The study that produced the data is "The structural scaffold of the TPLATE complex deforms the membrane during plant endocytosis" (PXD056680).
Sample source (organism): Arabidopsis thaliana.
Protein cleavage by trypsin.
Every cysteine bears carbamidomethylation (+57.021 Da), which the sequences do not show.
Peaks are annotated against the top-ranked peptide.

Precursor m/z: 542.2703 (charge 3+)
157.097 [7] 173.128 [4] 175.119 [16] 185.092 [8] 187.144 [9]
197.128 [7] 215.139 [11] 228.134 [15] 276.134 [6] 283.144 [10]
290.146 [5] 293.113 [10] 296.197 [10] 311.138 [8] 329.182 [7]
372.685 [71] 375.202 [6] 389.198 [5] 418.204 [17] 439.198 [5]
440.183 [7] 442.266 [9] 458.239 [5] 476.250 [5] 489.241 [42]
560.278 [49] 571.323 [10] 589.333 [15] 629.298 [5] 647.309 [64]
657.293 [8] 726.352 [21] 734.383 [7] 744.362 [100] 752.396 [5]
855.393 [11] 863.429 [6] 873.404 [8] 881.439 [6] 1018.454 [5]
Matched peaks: 175.119 [y1 +R]; 290.146 [y2 +D]; 418.204 [y3 +Q]; 489.241 [y4 +A]; 560.278 [y5 +A]; 647.309 [y6 +S]; 744.362 [y7 +P]; 372.685 [y7++]; 873.404 [y8 +E]; 215.139 [b2 +LT]; 442.266 [b4 +VQ]; 589.333 [b5 +F]; 752.396 [b6 +Y]; 881.439 [b7 +E]; 629.298 [y6-H2O]; 726.352 [y7-H2O]; 855.393 [y8-H2O]; 1018.454 [y9-H2O]; 197.128 [b2-H2O]; 296.197 [b3-H2O]; 571.323 [b5-H2O]; 734.383 [b6-H2O]; 863.429 [b7-H2O]; 187.144 [a2]; 157.097 [int PS-CO]; 185.092 [int PS]; 228.134 [int VQ]; 276.134 [int QF]; 283.144 [int FY-CO]; 293.113 [int YE]; 311.138 [int FY]; 329.182 [int TVQ]; 375.202 [int VQF]; 439.198 [int QFY]; 440.183 [int FYE]; 476.250 [int TVQF]
Top hit: LTVQFYEPSAAQDR
Certainty: 99%
Could also be: -
Theoretical neutral mass: 1623.7893 Da
Precursor neutral mass: 1623.789 Da